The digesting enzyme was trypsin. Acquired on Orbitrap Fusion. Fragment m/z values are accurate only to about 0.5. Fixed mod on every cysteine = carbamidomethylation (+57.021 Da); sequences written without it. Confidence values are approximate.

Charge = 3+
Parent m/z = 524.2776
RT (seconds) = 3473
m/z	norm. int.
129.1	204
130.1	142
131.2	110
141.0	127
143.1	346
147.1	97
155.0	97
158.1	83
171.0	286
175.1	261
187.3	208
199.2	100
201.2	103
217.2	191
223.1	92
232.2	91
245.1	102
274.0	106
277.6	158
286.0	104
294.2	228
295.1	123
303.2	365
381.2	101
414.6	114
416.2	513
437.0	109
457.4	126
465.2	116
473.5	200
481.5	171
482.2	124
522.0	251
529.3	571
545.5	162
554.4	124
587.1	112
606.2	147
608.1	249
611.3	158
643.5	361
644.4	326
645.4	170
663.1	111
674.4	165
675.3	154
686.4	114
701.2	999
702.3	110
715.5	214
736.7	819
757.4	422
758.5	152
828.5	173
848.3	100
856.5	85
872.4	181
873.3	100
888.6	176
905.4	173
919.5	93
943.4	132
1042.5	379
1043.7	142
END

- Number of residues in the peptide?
  Peptide length = 15 residues.

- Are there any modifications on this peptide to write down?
  No, there is none to report.

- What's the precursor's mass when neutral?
  M = (m/z − 1.00728) × 3 = 1569.811 Da.

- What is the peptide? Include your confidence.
  VAADRDEVADILAGR (0.99)

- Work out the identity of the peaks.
    701.2 y13^2
  736.7 y14^2
  529.3 y5
  416.2 y4
  757.4 b7
  1042.5 b10
  303.2 y3
  143.1 a2
  644.4 y6
  171.0 b2
  175.1 y1
  522.0 b10^2
  608.1 y11^2
  715.5 y7
  645.4 y6 13C
  611.3 b6-NH3
  758.5 b7 13C
  232.2 y2
  856.5 b8
  158.1 y1-NH3

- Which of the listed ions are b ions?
  b2, b7, b8 and b10.

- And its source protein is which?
  Phospho-2-dehydro-3-deoxyheptonate aldolase (MSMEI_2729, I7G0N8), residues 43 to 57.

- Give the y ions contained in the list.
  y1, y2, y3, y4, y5, y6, y7, y11, y13 and y14.

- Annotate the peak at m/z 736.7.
  The ion at m/z 736.7 is y14^2, corresponding to the last 14 residues (AADRDEVADILAGR), charge 2+.